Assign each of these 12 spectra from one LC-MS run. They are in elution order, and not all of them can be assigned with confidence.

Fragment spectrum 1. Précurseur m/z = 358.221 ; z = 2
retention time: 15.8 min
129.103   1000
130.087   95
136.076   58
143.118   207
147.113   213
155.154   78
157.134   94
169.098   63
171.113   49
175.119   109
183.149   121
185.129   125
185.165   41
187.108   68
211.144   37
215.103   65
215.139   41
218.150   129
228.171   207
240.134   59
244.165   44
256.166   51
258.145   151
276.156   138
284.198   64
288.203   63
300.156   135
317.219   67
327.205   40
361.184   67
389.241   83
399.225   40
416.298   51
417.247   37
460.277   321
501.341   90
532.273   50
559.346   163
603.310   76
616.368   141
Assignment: VDALVAK - 0.99
Molecular formula: C32H58N8O10
Intensity explained: 48%
Residues whose order the peaks leave open: A3-L4
Identified fragments: 129.103 y1-H2O+, 130.087 y1-NH3+, 147.113 y1+, 187.108 a2+, 215.103 b2+, 218.150 y2+, 258.145 a3+, 284.198 int. ALV, 300.156 int. DAL, 317.219 y3+, 399.225 b4+, 501.341 y5+, 616.368 y6+

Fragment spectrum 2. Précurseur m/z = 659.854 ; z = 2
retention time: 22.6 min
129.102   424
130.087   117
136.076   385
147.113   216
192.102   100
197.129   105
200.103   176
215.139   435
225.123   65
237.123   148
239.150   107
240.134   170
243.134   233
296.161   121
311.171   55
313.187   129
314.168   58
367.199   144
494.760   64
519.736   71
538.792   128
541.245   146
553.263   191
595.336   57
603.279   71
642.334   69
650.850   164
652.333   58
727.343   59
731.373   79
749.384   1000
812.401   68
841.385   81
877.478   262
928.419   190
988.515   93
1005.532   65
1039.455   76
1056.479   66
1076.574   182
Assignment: ELAQKPVGEGYK - 0.99
Molecular formula: C59H95N15O19
Intensity explained: 78%
From protein: Peptidyl-prolyl cis-trans isomerase (GEV33_011088, A0A8J6HC67)
Protein positions: 67-78
Taxon: Tenebrio molitor
Residues whose order the peaks leave open: G8-E9, G10-Y11
Identified fragments: 129.102 y1-H2O+, 130.087 y1-NH3+, 136.076 immonium Y, 147.113 y1+, 197.129 int. PV, 200.103 int. AQ, 215.139 a2+, 225.123 b2-H2O+, 243.134 b2+, 296.161 b3-H2O+, 313.187 int. LAQ, 314.168 b3+, 367.199 y3+, 494.760 y9-NH3++, 538.792 y10++, 553.263 y5+, 595.336 y11++, 603.279 int. PVGEGY, 650.850 precursor-H2O++, 652.333 y6+, 731.373 y7-H2O+, 749.384 y7+, 877.478 y8+, 988.515 y9-NH3+, 1005.532 y9+, 1076.574 y10+
Looks chimeric with: YTQSNSVC(cam)YAK [z=2] - 541.245 y4+, 727.343 y6+, 841.385 y7+, 928.419 y8+, 1056.479 y9+

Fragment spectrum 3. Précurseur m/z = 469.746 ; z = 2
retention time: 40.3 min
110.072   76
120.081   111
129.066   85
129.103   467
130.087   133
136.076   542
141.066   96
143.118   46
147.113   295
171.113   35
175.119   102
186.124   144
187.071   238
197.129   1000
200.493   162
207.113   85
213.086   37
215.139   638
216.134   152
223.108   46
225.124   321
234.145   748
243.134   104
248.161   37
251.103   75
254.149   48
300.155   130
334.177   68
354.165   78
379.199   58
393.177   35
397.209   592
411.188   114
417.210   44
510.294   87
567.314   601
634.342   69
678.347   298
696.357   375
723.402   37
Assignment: ELEGLYSK - 0.99
Molecular formula: C42H67N9O15
Intensity explained: 74%
From protein: Myosin heavy chain, muscle (GEV33_005107, A0A8J6HQ90)
Protein positions: 1274-1281
Taxon: Tenebrio molitor
Residues whose order the peaks leave open: E1-L2
Identified fragments: 129.103 y1-H2O+, 130.087 y1-NH3+, 136.076 immonium Y, 143.118 int. GL-CO, 147.113 y1+, 171.113 int. GL, 187.071 int. EG, 215.139 a2+, 216.134 y2-H2O+, 223.108 int. YS-CO, 225.124 b2-H2O+, 234.145 y2+, 243.134 b2+, 251.103 int. YS, 300.155 int. LEG, 334.177 int. GLY, 354.165 b3-H2O+, 379.199 y3-H2O+, 397.209 y3+, 411.188 b4-H2O+, 510.294 y4+, 567.314 y5+, 678.347 y6-H2O+, 696.357 y6+

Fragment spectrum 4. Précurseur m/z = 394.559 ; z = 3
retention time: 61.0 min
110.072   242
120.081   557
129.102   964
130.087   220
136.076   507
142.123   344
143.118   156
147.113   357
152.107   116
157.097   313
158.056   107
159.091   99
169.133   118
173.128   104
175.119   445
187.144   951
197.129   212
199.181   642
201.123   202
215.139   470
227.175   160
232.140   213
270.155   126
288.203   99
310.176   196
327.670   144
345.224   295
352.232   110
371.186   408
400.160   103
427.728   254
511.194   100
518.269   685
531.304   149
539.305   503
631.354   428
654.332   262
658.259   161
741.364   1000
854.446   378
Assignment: LTLLSDGHLGR - 0.99
Molecular formula: C51H88N16O16
Intensity explained: 54%
From protein: Chromo domain-containing protein (GEV33_003159, A0A8J6HQ97)
Protein positions: 442-452
Taxon: Tenebrio molitor
Residues whose order the peaks leave open: L1-T2, G7-H8
Identified fragments: 110.072 immonium H, 173.128 int. LS-CO, 175.119 y1+, 187.144 a2+, 197.129 b2-H2O+, 199.181 int. LL-CO, 201.123 int. LS, 215.139 b2+, 227.175 int. LL, 232.140 y2+, 270.155 y5++, 327.670 y6++, 345.224 y3+, 371.186 y7++, 427.728 y8++, 539.305 y5+, 654.332 y6+, 741.364 y7+, 854.446 y8+

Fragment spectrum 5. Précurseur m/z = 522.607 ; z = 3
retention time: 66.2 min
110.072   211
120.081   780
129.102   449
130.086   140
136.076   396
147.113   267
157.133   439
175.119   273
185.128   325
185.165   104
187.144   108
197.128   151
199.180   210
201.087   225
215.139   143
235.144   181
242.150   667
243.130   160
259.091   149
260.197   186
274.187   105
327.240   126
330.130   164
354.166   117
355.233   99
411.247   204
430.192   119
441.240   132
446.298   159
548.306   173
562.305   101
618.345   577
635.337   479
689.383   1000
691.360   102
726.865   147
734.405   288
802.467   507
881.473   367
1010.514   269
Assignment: IAEELEFVSHHVR - 0.99
Molecular formula: C70H108N20O21
Intensity explained: 45%
From protein: Histone acetyltransferase (GEV33_013481, A0A8J6H8F5)
Protein positions: 1375-1387
Taxon: Tenebrio molitor
Residues whose order the peaks leave open: none
Identified fragments: 110.072 immonium H, 120.081 immonium F, 157.133 a2+, 175.119 y1+, 185.128 b2+, 201.087 int. AE, 259.091 int. EE, 274.187 y2+, 330.130 int. AEE, 411.247 y3+, 441.240 y7++, 548.306 y4+, 562.305 y9++, 635.337 y5+, 726.865 y12++, 734.405 y6+, 881.473 y7+, 1010.514 y8+

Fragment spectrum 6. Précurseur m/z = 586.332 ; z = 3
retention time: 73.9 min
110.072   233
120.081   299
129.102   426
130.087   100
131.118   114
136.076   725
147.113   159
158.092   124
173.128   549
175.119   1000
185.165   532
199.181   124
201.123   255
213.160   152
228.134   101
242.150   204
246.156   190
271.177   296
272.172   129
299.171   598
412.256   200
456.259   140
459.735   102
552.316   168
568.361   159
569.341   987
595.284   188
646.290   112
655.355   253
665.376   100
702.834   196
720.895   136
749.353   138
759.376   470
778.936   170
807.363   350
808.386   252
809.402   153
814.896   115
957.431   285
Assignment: TVVQAEKLDDLLEKR - 0.60
Identified fragments: 158.092 y1-NH3+, 173.128 a2+, 175.119 y1+, 201.123 b2+, 299.171 int. VQA, 665.376 y11++, 720.895 y12-NH3++, 778.936 y13++

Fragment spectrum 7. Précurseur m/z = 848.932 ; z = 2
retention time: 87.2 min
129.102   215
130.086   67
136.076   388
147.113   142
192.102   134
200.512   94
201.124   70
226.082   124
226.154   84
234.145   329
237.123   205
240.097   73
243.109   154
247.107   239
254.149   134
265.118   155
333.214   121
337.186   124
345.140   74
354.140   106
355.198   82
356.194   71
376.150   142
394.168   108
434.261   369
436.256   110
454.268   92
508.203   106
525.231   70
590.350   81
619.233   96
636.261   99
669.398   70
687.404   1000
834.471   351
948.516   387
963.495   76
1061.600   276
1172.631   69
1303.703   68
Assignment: YTENQLNFPGVTVSK - 0.99
Molecular formula: C76H117N19O25
Intensity explained: 84%
Residues whose order the peaks leave open: Y1-T2, G10-V11
Identified fragments: 129.102 y1-H2O+, 130.086 y1-NH3+, 136.076 immonium Y, 147.113 y1+, 201.124 int. VT, 234.145 y2+, 237.123 a2+, 243.109 int. NQ, 247.107 b2-H2O+, 254.149 int. PGV, 265.118 b2+, 333.214 y3+, 345.140 int. TEN, 355.198 int. PGVT, 356.194 int. NQL, 376.150 b3-H2O+, 434.261 y4+, 454.268 int. PGVTV, 508.203 b4+, 590.350 y6+, 619.233 b5-NH3+, 636.261 b5+, 669.398 y7-H2O+, 687.404 y7+, 834.471 y8+, 948.516 y9+, 1061.600 y10+, 1172.631 y11-NH3+, 1303.703 y12+

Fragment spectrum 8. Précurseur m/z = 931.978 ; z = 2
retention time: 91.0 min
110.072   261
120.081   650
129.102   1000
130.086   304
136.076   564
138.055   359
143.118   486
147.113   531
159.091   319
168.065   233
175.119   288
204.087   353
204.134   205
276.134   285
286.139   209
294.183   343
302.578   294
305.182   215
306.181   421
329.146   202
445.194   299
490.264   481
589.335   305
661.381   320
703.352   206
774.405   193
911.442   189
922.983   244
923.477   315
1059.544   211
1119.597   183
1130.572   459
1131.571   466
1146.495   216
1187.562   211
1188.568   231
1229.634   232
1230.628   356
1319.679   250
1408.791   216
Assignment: VTDEVAEGLREEIQFK - 0.90
Molecular formula: C81H131N21O29
Intensity explained: 36%
From protein: Uncharacterized protein (GEV33_006969, A0A8J6HK50)
Protein positions: 409-424
Taxon: Tenebrio molitor
Residues whose order the peaks leave open: V1-D3, A6-E7, G8-Q14
Identified fragments: 120.081 immonium F, 129.102 y1-H2O+, 130.086 y1-NH3+, 147.113 y1+, 294.183 y2+, 445.194 b4+, 774.405 y13++, 922.983 precursor-H2O++, 923.477 precursor-NH3++, 1119.597 y9+, 1230.628 y10-H2O+, 1319.679 y11+
Looks chimeric with: AAVDAGFVANDLQVGQTGK [z=2] - 204.134 y2+, 305.182 y3+, 490.264 y5+, 1059.544 y10+, 1130.572 y11+

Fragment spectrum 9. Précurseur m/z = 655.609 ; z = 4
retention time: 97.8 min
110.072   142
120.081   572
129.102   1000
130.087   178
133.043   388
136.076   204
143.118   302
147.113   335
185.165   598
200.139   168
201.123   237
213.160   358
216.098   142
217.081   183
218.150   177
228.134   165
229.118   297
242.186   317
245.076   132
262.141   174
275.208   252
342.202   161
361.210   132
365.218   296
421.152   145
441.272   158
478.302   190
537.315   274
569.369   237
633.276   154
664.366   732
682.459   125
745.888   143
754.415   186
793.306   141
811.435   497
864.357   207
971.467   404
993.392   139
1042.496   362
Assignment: KIVEVLNTNTQNLANHVQEIVDK - 0.90
Molecular formula: C113H191N33O38
Intensity explained: 25%
Residues whose order the peaks leave open: K1-I2, V3-V5, N7-I20
Identified fragments: 110.072 immonium H, 129.102 y1-H2O+, 130.087 y1-NH3+, 147.113 y1+, 242.186 b2+, 262.141 y2+, 361.210 y3+, 569.369 b5+, 682.459 b6+, 745.888 y13-NH3++
Looks chimeric with: DEKPYC(cam)AEC(cam)FGELFAK [z=3] - 218.150 y2+, 245.076 b2+, 365.218 y3+, 478.302 y4+, 664.366 y6+, 811.435 y7+, 864.357 b7+, 971.467 y8+

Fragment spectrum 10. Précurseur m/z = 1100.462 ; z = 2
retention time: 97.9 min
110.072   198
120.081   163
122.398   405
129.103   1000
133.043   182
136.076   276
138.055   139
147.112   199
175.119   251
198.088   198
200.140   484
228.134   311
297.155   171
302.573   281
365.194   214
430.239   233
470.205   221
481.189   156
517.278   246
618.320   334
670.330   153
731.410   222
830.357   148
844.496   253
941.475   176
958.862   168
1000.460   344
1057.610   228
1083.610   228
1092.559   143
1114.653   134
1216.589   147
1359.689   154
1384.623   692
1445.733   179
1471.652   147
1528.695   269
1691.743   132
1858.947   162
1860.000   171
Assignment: SGC(cam)GFYGSPATDGLC(cam)SLC(cam)YK - 0.90
Molecular formula: C93H138N24O32S3
Intensity explained: 40%
From protein: AN1-type zinc finger protein 6 (GEV33_010292, A0A8J6H5Y8)
Protein positions: 311-330
Taxon: Tenebrio molitor
Residues whose order the peaks leave open: S1-F5, P9-D12, G13-L14, S16-L17, C18-Y19
Identified fragments: 120.081 immonium F, 129.103 y1-H2O+, 133.043 immonium C(cam), 136.076 immonium Y, 147.112 y1+, 470.205 y3+, 670.330 y5+, 830.357 y6+, 1000.460 y8+, 1384.623 y12+, 1471.652 y13+, 1528.695 y14+, 1691.743 y15+

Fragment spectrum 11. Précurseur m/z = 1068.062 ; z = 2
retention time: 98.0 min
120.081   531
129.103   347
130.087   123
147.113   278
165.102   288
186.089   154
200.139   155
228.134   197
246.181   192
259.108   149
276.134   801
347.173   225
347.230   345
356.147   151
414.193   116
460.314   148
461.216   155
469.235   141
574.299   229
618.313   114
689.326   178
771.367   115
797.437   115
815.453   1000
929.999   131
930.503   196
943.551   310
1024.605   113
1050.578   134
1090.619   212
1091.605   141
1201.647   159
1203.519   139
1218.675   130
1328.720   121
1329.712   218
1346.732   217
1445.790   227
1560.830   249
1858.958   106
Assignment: FQANLDVQQFKPEEITVK selected as M+1 - 0.90
Molecular formula: C97H152N24O30
Intensity explained: 86%
Residues whose order the peaks leave open: F1-Q2, P12-E14
Identified fragments: 120.081 immonium F, 129.103 y1-H2O+, 130.087 y1-NH3+, 147.113 y1+, 186.089 int. AN, 200.139 int. NL-CO, 228.134 int. NL, 246.181 y2+, 259.108 b2-NH3+, 276.134 b2+, 347.173 b3+, 347.230 y3+, 356.147 int. PEE, 460.314 y4+, 461.216 b4+, 574.299 b5+, 689.326 b6+, 771.367 b7-NH3+, 797.437 y7-H2O+, 815.453 y7+, 929.999 y16++, 930.503 y16++ M+1, 943.551 y8+, 1090.619 y9+, 1201.647 y10-NH3+, 1218.675 y10+, 1328.720 y11-H2O+, 1329.712 y11-NH3+, 1346.732 y11+, 1445.790 y12+, 1560.830 y13+

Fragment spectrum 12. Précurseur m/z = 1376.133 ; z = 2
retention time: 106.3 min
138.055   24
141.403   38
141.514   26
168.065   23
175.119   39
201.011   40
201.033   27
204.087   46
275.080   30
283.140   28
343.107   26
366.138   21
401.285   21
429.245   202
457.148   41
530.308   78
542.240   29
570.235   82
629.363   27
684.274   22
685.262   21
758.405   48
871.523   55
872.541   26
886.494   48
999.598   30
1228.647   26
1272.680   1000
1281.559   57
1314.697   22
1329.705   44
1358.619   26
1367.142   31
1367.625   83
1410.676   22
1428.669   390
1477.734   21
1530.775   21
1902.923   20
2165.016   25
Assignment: QAC(cam)NIDFDEQTDEWLKEVTPNAK - 0.90
Molecular formula: C118H179N31O43S
Intensity explained: 27%
From protein: STI1 domain-containing protein (GEV33_003896, A0A8J6HP52)
Protein positions: 203-225
Taxon: Tenebrio molitor
Residues whose order the peaks leave open: Q1-I5, D6-F7, D8-Q10, T11-D12, E13-W14, V18-T19, P20-K23
Identified fragments: 283.140 int. PNA, 343.107 b3-NH3+, 429.245 y4+, 457.148 b4-NH3+, 570.235 b5-NH3+, 629.363 y6+, 684.274 b6-H2O+, 685.262 b6-NH3+, 758.405 y7+, 886.494 y8+, 999.598 y9+, 1314.697 y11+, 1367.142 precursor-H2O++, 1367.625 precursor-NH3++, 1530.775 y13+, 1902.923 y16+, 2165.016 y18+

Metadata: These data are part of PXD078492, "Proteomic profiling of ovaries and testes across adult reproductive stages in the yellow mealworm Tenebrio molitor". Sample from Tenebrio molitor. The study profiles the proteomes of adult yellow mealworm gonads to follow reproductive ageing. Ovaries and testes were taken from one eclosion cohort at 1, 20 and 50 days after eclosion: newly emerged adults, peak oviposition and post-peak. The sample: material: ovary; time: 1 days post-eclosion. The digesting enzyme was trypsin. Precursors were fragmented using HCD; instrument: Q Exactive HF.